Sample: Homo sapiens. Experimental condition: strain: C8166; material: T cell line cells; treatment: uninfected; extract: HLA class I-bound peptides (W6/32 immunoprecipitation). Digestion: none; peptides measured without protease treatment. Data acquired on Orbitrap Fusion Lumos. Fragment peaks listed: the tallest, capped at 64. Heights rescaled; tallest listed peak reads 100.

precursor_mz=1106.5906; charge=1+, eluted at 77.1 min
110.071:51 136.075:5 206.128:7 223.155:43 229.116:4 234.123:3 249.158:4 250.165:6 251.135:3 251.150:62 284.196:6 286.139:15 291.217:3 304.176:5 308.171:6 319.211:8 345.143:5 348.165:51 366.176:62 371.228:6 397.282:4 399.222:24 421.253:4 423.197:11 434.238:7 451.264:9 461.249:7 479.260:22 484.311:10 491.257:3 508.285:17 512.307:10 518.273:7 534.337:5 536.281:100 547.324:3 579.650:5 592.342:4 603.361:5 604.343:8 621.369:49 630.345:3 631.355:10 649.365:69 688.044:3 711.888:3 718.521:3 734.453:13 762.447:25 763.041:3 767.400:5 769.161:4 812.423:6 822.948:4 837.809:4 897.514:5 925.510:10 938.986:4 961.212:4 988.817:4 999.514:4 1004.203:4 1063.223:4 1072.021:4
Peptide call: HLDLGILYY (0.99)
Chemical formula: C54H79N11O14 | Intensity explained: 72% | Bonds covered: 7 of 8 | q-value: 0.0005 | From protein: UDP-N-acetylglucosamine--dolichyl-phosphate N-acetylglucosaminephosphotransferase (DPAGT1, Q9H3H5) | Location: 162-170 | Organism: Homo sapiens
Peak labels: 110.071: immonium H, 136.075: immonium Y, 223.155: a2, 229.116: internal-LD, 251.150: b2, 284.196: internal-LGI, 286.139: internal-DLG, 345.143: y2, 366.176: b3, 397.282: internal-LGIL, 399.222: internal-LDLG, 451.264: a4, 461.249: b4-H2O, 479.260: b4, 508.285: a5, 518.273: b5-H2O, 536.281: b5, 621.369: a6, 631.355: b6-H2O, 649.365: b6, 734.453: a7, 762.447: b7, 897.514: a8, 925.510: b8